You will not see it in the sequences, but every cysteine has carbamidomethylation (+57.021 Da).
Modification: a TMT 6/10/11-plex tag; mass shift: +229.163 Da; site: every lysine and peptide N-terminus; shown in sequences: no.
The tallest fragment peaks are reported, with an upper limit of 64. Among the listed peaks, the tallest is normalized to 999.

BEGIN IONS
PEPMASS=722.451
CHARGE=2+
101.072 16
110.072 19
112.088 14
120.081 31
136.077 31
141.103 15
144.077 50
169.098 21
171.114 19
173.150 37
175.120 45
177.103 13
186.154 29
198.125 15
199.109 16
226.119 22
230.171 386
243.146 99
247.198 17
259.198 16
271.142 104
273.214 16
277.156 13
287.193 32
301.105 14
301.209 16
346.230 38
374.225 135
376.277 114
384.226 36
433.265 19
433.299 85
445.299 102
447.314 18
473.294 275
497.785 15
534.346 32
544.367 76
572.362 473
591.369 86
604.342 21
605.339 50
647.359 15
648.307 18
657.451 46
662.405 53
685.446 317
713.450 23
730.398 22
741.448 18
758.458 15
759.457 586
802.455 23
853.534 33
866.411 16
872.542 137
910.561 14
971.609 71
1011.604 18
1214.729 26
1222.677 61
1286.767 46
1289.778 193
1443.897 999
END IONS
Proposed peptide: GSVVLPAGTGK (near certain, 99%)
Mods: only the fixed ones; Matched intensity: 78%; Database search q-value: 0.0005; Protein's organism: Cupriavidus necator
Marked peaks:
precursor 1443.897
y6 759.457
b4 572.362
whole tag 230.171
b5 685.446
b3 473.294
y7 872.542
b2 374.225
y1 376.277
a3 445.299
y4 591.369
y2 433.299
a4 544.367
y8 971.609
y5 662.405
a5 657.451
a2 346.230
b7 853.534
y3 534.346
b1 287.193
precursor-H2O(2+) 713.450
PAG internal 226.119
PA internal 169.098
y6-H2O 741.448
b9 1011.604
a1 259.198
PA-CO internal 141.103
b8 910.561

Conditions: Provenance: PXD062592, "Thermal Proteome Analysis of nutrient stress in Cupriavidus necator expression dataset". Sample origin: Cupriavidus necator H16. Sample details: strain: H16; material: cells. Protein digestion was performed with trypsin. What were the spectra measured on? Q Exactive. Fragment m/z values are singly charged equivalents where a charge could be assigned, and as recorded otherwise.